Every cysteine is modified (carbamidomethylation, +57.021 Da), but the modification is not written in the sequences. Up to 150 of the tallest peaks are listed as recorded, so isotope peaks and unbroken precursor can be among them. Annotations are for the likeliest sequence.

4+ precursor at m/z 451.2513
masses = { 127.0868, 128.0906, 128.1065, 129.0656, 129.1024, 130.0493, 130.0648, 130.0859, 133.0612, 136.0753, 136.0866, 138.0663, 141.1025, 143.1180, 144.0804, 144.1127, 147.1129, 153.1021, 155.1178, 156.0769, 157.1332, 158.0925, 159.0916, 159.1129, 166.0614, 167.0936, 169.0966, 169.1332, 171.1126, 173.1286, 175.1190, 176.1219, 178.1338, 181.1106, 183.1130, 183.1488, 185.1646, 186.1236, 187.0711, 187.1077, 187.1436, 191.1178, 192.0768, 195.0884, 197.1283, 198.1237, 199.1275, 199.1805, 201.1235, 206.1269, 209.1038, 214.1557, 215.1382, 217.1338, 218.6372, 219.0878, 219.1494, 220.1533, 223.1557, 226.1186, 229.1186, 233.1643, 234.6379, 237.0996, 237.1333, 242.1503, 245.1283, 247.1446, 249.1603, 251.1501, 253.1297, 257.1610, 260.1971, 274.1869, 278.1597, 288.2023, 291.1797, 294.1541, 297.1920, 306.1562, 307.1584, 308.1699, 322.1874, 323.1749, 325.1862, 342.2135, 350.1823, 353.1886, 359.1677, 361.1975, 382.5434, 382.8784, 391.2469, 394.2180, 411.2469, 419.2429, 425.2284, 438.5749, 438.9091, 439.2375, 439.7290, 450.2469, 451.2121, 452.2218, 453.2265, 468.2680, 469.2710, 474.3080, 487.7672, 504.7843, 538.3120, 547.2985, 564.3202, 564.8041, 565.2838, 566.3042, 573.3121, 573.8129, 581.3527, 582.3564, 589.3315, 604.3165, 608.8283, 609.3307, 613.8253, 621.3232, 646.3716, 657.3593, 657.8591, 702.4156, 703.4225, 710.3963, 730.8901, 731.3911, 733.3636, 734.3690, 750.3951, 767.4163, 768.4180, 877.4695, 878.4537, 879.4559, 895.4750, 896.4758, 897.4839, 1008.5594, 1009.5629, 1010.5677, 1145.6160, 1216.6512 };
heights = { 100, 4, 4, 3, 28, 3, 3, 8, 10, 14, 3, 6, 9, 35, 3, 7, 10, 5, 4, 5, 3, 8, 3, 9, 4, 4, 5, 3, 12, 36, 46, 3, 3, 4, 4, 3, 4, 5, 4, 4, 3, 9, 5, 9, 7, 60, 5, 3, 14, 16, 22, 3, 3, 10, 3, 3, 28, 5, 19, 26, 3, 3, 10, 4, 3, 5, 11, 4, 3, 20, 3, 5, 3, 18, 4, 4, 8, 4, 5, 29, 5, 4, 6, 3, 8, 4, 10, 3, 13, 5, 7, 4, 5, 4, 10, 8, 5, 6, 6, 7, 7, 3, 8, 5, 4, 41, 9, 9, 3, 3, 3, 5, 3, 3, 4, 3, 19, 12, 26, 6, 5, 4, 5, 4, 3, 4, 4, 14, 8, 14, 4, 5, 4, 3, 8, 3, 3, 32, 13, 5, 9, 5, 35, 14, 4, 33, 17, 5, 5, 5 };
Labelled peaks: y1 (175.1190), y2 (274.1869), y3 (411.2469), y3^2+ (206.1269), y4 (468.2680), y4^2+ (234.6379), y5 (581.3527), y5^2+ (291.1797), y6 (710.3963), y7 (767.4163), y8 (895.4750), y9 (1008.5594), y9^2+ (504.7843), y10 (1145.6160), y10^2+ (573.3121), y10^3+ (382.5434), y11 (1216.6512), y11^2+ (608.8283), y12^3+ (438.5749), y13^2+ (730.8901), b3 (342.2135), y1-NH3 (158.0925), y2-NH3 (257.1610), y3-NH3 (394.2180), y5-NH3 (564.3202), y7-NH3 (750.3951), y8-H2O (877.4695), y8-NH3 (878.4537), y8-H2O^2+ (439.2375), y8-NH3^2+ (439.7290), y10-NH3^2+ (564.8041), b2-NH3 (226.1186), b3-NH3 (325.1862), a1 (144.1127), int(GHV) (294.1541), int(PAH) (306.1562), int(LGH) (308.1699), int(AHL) (322.1874), int(PAHL) (419.2429), int(AHLQ) (450.2469), int(FPAH) (453.2265), int(PAHLQ) (547.2985), int(PAHLQG) (604.3165), y1 isotope (176.1219), int(PAH) isotope (307.1584), y10^3+ isotope (382.8784), y12^3+ isotope (438.9091), y4 isotope (469.2710), y10^2+ isotope (573.8129), y5 isotope (582.3564), y11^2+ isotope (609.3307), y13^2+ isotope (731.3911), y7 isotope (768.4180), y8-NH3 isotope (879.4559), y8 isotope (896.4758), y8 2nd isotope (897.4839), y9 isotope (1009.5629), y9 2nd isotope (1010.5677)
Possible peptides:
* K[Carbamyl]AVFPAHLQGELGHVR (70%)
* [Carbamyl]-KAVFPAHLQGELGHVR (15%)
Localization is not certain.

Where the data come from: The digest was prepared with trypsin. The fragmentation method was HCD.